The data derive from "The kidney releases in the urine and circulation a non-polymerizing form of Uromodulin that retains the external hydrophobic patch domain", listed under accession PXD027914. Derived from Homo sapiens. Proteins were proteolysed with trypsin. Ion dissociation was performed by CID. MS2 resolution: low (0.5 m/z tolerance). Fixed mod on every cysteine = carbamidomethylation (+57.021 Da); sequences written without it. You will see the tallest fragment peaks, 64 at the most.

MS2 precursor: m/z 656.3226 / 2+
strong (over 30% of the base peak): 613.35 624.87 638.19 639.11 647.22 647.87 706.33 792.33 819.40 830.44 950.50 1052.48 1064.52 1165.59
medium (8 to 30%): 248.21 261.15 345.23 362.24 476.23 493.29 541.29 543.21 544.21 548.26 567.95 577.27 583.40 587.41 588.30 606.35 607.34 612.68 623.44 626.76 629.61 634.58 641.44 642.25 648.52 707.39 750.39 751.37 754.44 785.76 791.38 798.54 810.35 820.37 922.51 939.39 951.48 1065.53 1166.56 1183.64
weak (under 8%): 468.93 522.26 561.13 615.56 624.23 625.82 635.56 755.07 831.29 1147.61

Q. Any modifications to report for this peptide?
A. No reportable modification.

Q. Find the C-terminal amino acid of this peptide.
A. It is lysine (K).

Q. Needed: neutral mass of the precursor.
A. Computed: 1310.631 Da. Method: (m/z − 1.00728) × 2.

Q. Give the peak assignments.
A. 248.21 y2 +TK | 362.24 y3 +N | 493.29 y4 +M | 606.35 y5 +L | 577.27 b4 | 706.33 b5 +E | 819.40 b6 +L | 950.50 b7 +M | 1064.52 b8 +N | 1165.59 b9 +T | 583.40 b9++ | 345.23 y3-NH3 | 476.23 y4-NH3 | 1147.61 b9-H2O | 791.38 a6 | 922.51 a7 | 647.22 precursor-H2O++ | 607.34 y5 iso1 | 707.39 b5 iso1 | 820.37 b6 iso1 | 951.48 b7 iso1 | 1065.53 b8 iso1 | 1166.56 b9 iso1

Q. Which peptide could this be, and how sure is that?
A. {"REYQELMNTK": "near certain, 99%"}

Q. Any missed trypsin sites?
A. Missed sites: 1, after R1.